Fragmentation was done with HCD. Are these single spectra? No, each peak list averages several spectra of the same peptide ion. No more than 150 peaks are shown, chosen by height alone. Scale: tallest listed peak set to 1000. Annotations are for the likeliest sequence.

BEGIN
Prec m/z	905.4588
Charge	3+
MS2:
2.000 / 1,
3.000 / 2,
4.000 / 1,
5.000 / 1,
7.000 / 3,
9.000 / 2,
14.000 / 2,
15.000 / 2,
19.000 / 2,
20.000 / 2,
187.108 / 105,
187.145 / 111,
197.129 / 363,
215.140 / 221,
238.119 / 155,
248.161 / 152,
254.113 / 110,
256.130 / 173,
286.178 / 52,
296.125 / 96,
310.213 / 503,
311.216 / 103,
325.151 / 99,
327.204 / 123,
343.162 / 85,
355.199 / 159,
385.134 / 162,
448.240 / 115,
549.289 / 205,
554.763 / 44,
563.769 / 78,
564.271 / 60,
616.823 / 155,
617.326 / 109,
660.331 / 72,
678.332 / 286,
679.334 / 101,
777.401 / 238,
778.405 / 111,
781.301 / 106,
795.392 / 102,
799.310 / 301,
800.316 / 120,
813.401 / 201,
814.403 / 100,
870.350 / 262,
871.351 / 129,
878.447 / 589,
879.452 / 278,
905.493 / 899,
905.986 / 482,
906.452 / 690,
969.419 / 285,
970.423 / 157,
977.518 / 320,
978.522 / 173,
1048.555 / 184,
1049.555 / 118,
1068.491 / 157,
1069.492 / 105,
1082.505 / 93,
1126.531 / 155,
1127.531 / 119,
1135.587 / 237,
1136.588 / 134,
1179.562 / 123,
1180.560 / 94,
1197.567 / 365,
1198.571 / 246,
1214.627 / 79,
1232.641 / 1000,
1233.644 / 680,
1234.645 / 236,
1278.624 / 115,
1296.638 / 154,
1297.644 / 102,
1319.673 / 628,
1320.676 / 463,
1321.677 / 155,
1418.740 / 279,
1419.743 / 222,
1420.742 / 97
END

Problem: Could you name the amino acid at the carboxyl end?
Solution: Lysine (K).

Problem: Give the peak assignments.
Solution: 248.161 y_2; 448.240 y_4; 549.289 y_5; 678.332 y_6; 777.401 y_7; 878.447 y_8; 977.518 y_9; 1048.555 y_10; 1135.587 y_11; 1232.641 y_12; 616.823 y_12^2; 1319.673 y_13; 1418.740 y_14; 215.140 b_2; 813.401 b_8; 1126.531 b_11; 1197.567 b_12; 1296.638 b_13; 1214.627 y_12-H2O; 197.129 b_2-H2O; 310.213 b_3-H2O; 795.392 b_8-H2O; 1179.562 b_12-H2O; 1278.624 b_13-H2O; 187.145 a_2; 187.108 VS internal; 238.119 PSA-H2O internal; 256.130 PSA internal; 286.178 VVS internal; 343.162 SPSA internal; 355.199 PSAV internal; 385.134 PGDD internal; 311.216 b_3-H2O M+1; 617.326 y_12^2 M+1; 679.334 y_6 M+1; 778.405 y_7 M+1; 814.403 b_8 M+1; 879.452 y_8 M+1; 978.522 y_9 M+1; 1049.555 y_10 M+1; 1127.531 b_11 M+1; 1136.588 y_11 M+1; 1180.560 b_12-H2O M+1; 1198.571 b_12 M+1; 1233.644 y_12 M+1; 1234.645 y_12 M+2; 1297.644 b_13 M+1; 1320.676 y_13 M+1; 1321.677 y_13 M+2; 1419.743 y_14 M+1; 1420.742 y_14 M+2

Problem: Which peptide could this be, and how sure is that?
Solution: ITLPGDDTPTDAVVSPSAVTVETAETK
Estimated confidence: 99%

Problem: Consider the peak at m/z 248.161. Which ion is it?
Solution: The m/z 248.161 peak is y_2, meaning the last 2 residues (TK), charge 1+.

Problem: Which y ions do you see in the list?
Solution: y2, y4, y5, y6, y7, y8, y9, y10, y11, y12, y13 and y14.